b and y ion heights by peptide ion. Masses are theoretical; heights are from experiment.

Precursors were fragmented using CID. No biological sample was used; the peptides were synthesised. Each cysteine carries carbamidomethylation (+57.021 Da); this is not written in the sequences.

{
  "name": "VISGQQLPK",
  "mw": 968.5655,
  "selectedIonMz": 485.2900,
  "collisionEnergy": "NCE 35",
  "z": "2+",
  "masses": [757.420, 213.160, 244.166, 726.414, 670.388, 379.214, 435.756, 300.192, 613.367, 357.213, 823.467, 870.504],
  "heights": [100, 23, 11, 11, 6, 5, 5, 3, 3, 2, 1, 1],
  "ion": ["y7", "b2", "y2", "b7", "y6", "y7++", "y8++", "b3", "y5", "b4", "b8", "y8"]
}

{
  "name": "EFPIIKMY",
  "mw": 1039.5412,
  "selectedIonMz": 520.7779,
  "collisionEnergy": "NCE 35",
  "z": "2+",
  "masses": [382.722, 441.217, 764.438, 554.301, 277.118, 313.122, 182.081, 667.385, 859.475, 600.339, 728.434],
  "heights": [100, 92, 45, 28, 14, 6, 5, 4, 4, 2, 2],
  "ion": ["y6++", "y3", "y6", "y4", "b2", "y2", "y1", "y5", "b7", "b5", "b6"]
}

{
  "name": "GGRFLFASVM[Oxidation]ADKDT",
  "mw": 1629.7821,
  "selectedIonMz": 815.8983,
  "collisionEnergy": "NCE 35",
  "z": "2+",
  "masses": [756.369, 935.510, 1268.609, 749.409, 678.372, 1082.545, 1153.582, 531.304, 696.287, 836.441, 363.187, 882.387, 953.424, 549.251, 1100.493, 478.214, 577.295, 698.856, 271.151, 418.220, 634.808, 795.355, 398.181, 758.877, 1360.645],
  "heights": [100, 28, 24, 21, 16, 15, 11, 10, 8, 8, 7, 7, 6, 5, 5, 4, 3, 3, 2, 2, 2, 2, 1, 1, 1],
  "ion": ["b14++", "b9", "b12", "b7", "b6", "b10", "b11", "b5", "y6", "b8", "y3", "y8", "y9", "y5", "y10", "y4", "b11++", "b13++", "b3", "b4", "b12++", "y7", "y7++", "y13++", "y12"]
}

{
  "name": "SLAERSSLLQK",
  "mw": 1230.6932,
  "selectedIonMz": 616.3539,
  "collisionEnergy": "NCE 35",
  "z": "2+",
  "masses": [957.536, 1085.595, 844.452, 516.296, 388.255, 557.304, 731.368, 275.171, 416.256, 1031.584, 675.404, 831.505, 501.340, 201.123, 588.372, 479.272, 572.838, 644.336, 272.160, 401.203, 422.730, 480.777, 543.301, 960.547],
  "heights": [100, 66, 54, 19, 15, 11, 11, 10, 10, 10, 9, 8, 7, 6, 6, 5, 5, 5, 3, 3, 3, 3, 3, 3],
  "ion": ["b9", "b10", "b8", "y9++", "y3", "b5", "b7", "y2", "y7++", "y9", "y6", "y7", "y4", "b2", "y5", "b9++", "y10++", "b6", "b3", "b4", "b8++", "y8++", "b10++", "y8"]
}

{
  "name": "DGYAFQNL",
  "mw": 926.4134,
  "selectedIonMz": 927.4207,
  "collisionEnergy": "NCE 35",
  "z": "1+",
  "masses": [796.326, 682.283, 521.272, 554.225, 374.203, 755.372, 592.309, 407.156, 812.394, 336.119],
  "heights": [100, 95, 50, 40, 34, 24, 22, 15, 13, 4],
  "ion": ["b7", "b6", "y4", "b5", "y3", "y6", "y5", "b4", "y7", "b3"]
}

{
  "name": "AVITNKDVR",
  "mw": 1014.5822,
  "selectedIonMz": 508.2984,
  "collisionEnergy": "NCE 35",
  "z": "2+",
  "masses": [274.187, 742.409, 499.287, 423.246, 732.400, 175.119, 631.352, 845.484, 366.704, 171.113, 385.245, 389.214, 472.780, 627.382, 841.478, 284.197, 517.309],
  "heights": [100, 95, 18, 16, 8, 7, 4, 4, 3, 2, 2, 2, 2, 2, 2, 1, 1],
  "ion": ["y2", "b7", "b5", "y7++", "y6", "y1", "y5", "y7", "y6++", "b2", "b4", "y3", "y8++", "b6", "b8", "b3", "y4"]
}

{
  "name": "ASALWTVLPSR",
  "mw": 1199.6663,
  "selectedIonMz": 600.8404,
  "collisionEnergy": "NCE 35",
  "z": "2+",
  "masses": [359.204, 472.288, 672.404, 858.483, 842.477, 529.277, 571.356, 729.393, 343.198, 630.325, 230.114, 971.567, 486.287, 521.806, 262.151, 939.530, 1042.604],
  "heights": [100, 81, 67, 52, 46, 32, 31, 28, 15, 13, 4, 4, 2, 2, 1, 1, 1],
  "ion": ["y3", "y4", "y6", "y7", "b8", "b5", "y5", "b7", "b4", "b6", "b3", "y8", "y8++", "y9++", "y2", "b9", "y9"]
}

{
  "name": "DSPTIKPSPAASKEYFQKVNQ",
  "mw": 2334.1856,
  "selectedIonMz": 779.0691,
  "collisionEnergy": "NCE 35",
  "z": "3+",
  "masses": [705.367, 847.431, 1095.066, 911.478, 1038.044, 763.410, 706.862, 988.510, 926.473, 755.388, 1055.516, 924.462, 1183.611, 616.341, 923.483, 968.020, 1067.071, 671.344, 592.309, 1018.544, 1065.557, 488.283, 514.251, 994.520, 261.119, 640.846, 642.346, 798.904, 1152.589, 401.167, 576.798, 635.825, 739.398, 786.899, 860.433, 497.764, 528.261, 826.430, 1270.643, 1280.684, 1409.727, 308.674, 360.188, 533.282, 1110.587],
  "heights": [100, 82, 70, 59, 59, 39, 34, 34, 30, 25, 25, 23, 20, 18, 18, 18, 18, 16, 14, 14, 14, 11, 11, 11, 9, 9, 9, 9, 9, 7, 7, 7, 7, 7, 7, 5, 5, 5, 5, 5, 5, 2, 2, 2, 2],
  "ion": ["b14++", "y15++", "b20++", "y16++", "b19++", "y6", "y12++", "b18++", "y7", "y13++", "y8", "b17++", "y9", "y5", "b9", "y17++", "y19++", "y11++", "y9++", "y18++", "b11", "y4", "b5", "b10", "y2", "b13++", "b6", "y14++", "b12", "b4", "b12++", "y10++", "b7", "b15++", "b16++", "b10++", "y8++", "b8", "y10", "b13", "b14", "y5++", "y3", "b11++", "y20++"]
}